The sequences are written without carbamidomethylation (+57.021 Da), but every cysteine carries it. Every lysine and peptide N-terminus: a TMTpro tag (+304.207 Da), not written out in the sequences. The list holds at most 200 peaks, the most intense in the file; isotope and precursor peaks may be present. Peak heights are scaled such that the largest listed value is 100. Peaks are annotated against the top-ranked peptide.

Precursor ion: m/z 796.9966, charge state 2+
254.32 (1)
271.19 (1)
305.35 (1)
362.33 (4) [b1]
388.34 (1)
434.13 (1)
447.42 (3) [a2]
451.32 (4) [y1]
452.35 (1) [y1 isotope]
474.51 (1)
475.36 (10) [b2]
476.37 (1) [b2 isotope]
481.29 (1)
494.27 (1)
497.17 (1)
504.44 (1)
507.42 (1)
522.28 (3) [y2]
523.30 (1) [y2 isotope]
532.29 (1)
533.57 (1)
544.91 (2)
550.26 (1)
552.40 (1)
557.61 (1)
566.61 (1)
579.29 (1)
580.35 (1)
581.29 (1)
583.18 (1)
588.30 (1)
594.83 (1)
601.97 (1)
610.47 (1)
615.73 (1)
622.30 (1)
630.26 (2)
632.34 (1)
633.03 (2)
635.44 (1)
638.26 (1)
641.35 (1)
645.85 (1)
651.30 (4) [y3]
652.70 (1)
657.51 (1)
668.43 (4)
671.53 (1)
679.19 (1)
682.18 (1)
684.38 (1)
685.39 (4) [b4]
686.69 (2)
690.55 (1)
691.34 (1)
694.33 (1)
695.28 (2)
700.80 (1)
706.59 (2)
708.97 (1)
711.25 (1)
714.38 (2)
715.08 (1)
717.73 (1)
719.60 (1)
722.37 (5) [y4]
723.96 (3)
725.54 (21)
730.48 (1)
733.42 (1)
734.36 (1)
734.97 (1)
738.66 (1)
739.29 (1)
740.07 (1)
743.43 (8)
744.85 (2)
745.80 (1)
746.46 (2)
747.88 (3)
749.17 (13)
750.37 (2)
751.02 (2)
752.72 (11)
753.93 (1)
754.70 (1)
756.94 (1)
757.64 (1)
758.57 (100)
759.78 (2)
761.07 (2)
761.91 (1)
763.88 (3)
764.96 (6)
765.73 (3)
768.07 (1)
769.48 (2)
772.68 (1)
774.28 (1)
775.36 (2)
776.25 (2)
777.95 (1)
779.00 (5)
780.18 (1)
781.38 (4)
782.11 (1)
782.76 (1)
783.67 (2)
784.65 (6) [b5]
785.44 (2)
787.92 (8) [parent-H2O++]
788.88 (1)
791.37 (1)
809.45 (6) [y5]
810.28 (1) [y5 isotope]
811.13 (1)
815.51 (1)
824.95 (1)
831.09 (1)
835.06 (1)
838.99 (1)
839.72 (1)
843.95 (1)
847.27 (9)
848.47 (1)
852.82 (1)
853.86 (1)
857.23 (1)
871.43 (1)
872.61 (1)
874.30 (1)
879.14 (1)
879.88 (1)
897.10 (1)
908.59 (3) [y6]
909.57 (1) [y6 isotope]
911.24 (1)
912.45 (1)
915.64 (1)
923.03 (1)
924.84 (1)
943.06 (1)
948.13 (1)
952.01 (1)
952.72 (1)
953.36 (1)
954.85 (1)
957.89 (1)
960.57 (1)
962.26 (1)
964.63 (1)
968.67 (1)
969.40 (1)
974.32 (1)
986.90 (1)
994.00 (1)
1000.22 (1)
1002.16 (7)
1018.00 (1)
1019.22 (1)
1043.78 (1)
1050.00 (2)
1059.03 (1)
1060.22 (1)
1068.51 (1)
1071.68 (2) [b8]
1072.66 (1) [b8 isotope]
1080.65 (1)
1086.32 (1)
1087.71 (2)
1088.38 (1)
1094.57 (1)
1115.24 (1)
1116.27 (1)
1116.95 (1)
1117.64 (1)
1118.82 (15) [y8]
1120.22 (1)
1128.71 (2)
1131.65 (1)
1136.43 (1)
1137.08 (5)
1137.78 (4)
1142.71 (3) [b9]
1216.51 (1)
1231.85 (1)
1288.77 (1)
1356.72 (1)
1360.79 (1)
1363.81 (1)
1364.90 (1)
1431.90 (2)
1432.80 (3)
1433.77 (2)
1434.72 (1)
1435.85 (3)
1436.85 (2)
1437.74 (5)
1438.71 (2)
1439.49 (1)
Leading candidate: GLPLVSAEAK 0.99
Molecular formula: C60[13C]14H127N13[15N]4O20
Bond coverage: 8 of 9
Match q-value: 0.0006
Organism: Homo sapiens
Observed mass: 1591.979 Da

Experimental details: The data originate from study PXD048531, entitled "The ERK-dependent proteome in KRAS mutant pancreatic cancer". The sample analysed here came from Homo sapiens. The study maps ERK-dependent protein and phosphosite changes in KRAS mutant pancreatic cancer cell lines treated with the selective ERK1/2 inhibitor SCH772984 or DMSO for 1 and 24 h. Each cell line forms one TMTpro 16-plex set (quadruplicates per condition and time), fractionated by high-pH reversed phase and analysed for global proteome and Fe-NTA/TiO2-enriched phosphoproteome. Sample details: material: cultured cells; health: pancreatic ductal adenocarcinoma (KRAS mutant); extract: total peptides (global proteome); multiplexed conditions: SCH772984 1 uM vs vehicle (DMSO), 1 h and 24 h; fraction: 15. The digestion used trypsin. The instrument in this experiment was Orbitrap Fusion Lumos; ions were fragmented by CID. Fragment tolerance: 0.5 m/z.